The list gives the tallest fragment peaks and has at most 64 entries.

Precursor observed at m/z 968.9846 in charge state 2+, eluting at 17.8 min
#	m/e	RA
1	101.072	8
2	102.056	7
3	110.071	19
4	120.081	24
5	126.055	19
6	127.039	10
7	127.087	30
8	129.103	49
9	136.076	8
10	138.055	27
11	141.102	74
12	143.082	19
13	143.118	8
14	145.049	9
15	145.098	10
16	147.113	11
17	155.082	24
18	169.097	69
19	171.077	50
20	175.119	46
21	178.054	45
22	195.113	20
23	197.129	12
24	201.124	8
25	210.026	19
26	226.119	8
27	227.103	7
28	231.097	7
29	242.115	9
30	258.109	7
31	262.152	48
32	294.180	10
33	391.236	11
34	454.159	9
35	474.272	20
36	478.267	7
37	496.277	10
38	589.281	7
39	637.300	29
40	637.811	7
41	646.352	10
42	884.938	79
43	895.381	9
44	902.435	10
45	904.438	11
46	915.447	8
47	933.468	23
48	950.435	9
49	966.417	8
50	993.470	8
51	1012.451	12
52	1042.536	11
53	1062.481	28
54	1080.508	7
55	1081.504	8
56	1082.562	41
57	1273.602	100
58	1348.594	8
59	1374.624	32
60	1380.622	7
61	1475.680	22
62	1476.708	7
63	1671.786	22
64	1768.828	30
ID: APPPVTTPPLAGGSSTEDSR, high
Calculated monoisotopic mass: 1935.9538 Da
Cleavages seen: 10 of 19
Protein: Collagen alpha-1(XVIII) chain (COL18A1, P39060)
Species: Homo sapiens
Peak assignments: {"y1": 175.119, "y2": 262.152, "y9": 895.381, "y10": 966.417, "y13": 1273.602, "y13++": 637.300, "y14": 1374.624, "y15": 1475.680, "y17": 1671.786, "y18++": 884.938, "y19++": 933.468, "b2": 169.097, "y11-NH3": 1062.481, "b7-H2O": 646.352, "a2": 141.102, "internal PP": 195.113, "internal PV": 197.129, "internal VT": 201.124, "internal TE": 231.097, "internal PPV": 294.180, "internal PPPV": 391.236, "internal PPVTT": 496.277, "Imm-E": 102.056}

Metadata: The sample analysed here came from Homo sapiens. Sample details: run type: fraction series; material: post-mortem brain tissue; clinical group: dementia; fraction: ERLIC fraction 10. Fragmentation type: HCD.